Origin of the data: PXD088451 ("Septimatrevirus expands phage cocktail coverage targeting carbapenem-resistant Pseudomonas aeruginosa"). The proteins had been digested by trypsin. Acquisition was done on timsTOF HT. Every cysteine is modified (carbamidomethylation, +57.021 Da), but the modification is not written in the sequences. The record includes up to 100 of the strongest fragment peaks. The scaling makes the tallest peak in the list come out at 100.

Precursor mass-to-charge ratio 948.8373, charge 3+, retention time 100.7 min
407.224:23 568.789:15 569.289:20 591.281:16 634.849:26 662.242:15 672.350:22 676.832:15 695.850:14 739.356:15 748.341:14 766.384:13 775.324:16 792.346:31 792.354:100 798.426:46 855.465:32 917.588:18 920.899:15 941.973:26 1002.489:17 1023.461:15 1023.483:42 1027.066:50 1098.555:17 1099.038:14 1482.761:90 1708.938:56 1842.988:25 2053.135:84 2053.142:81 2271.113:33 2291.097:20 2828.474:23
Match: no reliable match